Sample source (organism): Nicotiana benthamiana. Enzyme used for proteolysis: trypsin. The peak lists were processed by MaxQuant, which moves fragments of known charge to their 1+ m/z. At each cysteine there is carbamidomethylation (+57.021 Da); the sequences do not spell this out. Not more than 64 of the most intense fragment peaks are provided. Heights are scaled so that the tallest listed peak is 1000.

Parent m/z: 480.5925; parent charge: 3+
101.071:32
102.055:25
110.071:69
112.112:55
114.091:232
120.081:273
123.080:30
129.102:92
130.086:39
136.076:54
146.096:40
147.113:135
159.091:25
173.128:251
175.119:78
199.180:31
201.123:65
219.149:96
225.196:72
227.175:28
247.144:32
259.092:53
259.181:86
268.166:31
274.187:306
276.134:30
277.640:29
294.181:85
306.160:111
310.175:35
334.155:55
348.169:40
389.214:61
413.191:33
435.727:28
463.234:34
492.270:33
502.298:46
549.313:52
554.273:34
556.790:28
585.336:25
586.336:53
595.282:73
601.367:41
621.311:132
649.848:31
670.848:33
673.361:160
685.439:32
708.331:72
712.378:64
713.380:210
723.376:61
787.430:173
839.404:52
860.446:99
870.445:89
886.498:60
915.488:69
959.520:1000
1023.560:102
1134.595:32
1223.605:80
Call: [Acetyl]-VFQHVGEVIDVR
Certainty: 0.75
Fragment annotation: 175.119 y1, 274.187 y2, 389.214 y3, 502.298 y4, 601.367 y5, 787.430 y7, 886.498 y8, 1023.560 y9, 649.848 y11²⁺, 554.273 b4, 277.640 b4²⁺, 839.404 b7, 713.380 y6-NH3, 1134.595 y10-NH3, 114.091 a1, 413.191 internal FQH, 101.071 immonium Q, 102.055 immonium E, 110.071 immonium H, 120.081 immonium F